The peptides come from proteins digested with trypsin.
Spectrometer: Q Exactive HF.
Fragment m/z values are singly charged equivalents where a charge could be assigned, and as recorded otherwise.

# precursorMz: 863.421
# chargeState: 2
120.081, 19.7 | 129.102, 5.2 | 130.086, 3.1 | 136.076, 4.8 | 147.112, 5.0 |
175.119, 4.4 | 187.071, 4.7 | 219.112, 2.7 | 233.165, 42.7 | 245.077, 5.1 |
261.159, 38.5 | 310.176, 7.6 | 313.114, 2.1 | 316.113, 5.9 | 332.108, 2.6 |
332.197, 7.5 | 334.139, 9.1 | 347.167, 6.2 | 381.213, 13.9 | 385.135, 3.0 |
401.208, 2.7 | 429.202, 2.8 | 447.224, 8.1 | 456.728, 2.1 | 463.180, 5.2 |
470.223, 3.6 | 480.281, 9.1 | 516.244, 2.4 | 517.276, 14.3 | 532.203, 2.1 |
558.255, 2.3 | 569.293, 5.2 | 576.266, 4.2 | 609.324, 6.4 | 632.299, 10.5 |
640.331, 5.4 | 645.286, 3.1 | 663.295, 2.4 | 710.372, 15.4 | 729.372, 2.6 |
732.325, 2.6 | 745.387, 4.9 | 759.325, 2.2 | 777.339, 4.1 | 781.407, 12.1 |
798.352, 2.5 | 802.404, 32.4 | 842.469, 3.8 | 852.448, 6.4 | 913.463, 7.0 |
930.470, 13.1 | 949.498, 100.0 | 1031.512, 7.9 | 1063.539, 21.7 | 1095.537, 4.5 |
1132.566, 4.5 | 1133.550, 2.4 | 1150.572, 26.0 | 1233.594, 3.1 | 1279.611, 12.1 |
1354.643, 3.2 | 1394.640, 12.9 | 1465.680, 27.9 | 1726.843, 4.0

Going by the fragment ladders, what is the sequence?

Since the precursor at m/z 863.421 has charge 2+, its neutral mass is 1724.827 Da.

y ions read from the C-terminal end; the starting point is water plus a proton (19.018):
y1 147.112: +128.094 = K
y2 310.176: +163.064 = Y
y3 381.213: +71.037 = A
y4 480.281: +99.068 = V
y5 609.324: +129.043 = E
y6 710.372: +101.048 = T
y7 781.407: +71.035 = A
y8 852.448: +71.041 = A
y9 949.498: +97.050 = P
y10 1063.539: +114.041 = N
y11 1150.572: +87.033 = S
y12 1279.611: +129.039 = E
y13 1394.640: +115.029 = D
y14 1465.680: +71.040 = A
From the last y ion up to MH+: 260.15 = possibly F + L/I

b series, read from the N-terminus, starting from a proton (1.007):
b2 261.159: +260.152 = possibly F + L/I
b3 332.197: +71.038 = A
b4 447.224: +115.027 = D
b5 576.266: +129.042 = E
b6 663.295: +87.029 = S
b7 777.339: +114.044 = N

These singly charged ions give only part of the sequence: <gap 260.152>ADESNPAATEVAYK.

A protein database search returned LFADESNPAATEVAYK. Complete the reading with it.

LF accounts for the 260.152 gap (calc. 260.152).
Calculated mass 1724.826 Da; observed 1724.827 Da.

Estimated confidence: very high, 99%
Identified fragments: imm(F) = 120.081, y1-18 = 129.102, y1-17 = 130.086, imm(Y) = 136.076, y1 = 147.112, int(AD) = 187.071, int(FA) = 219.112, a2 = 233.165, int(DE) = 245.077, b2 = 261.159, y2 = 310.176, int(ADE) = 316.113, int(DES) = 332.108, b3 = 332.197, int(FAD) = 334.139, y3 = 381.213, b4 = 447.224, int(FADE) = 463.180, int(PAATE) = 470.223, y4 = 480.281, b5-18 = 558.255, int(PAATEV) = 569.293, b5 = 576.266, y5 = 609.324, b6-18 = 645.286, b6 = 663.295, y6 = 710.372, b7-18 = 759.325, b7 = 777.339, y7 = 781.407, y8 = 852.448, y9 = 949.498, y10 = 1063.539, y11-18 = 1132.566, y11-17 = 1133.550, y11 = 1150.572, y12 = 1279.611, y13 = 1394.640, y14 = 1465.680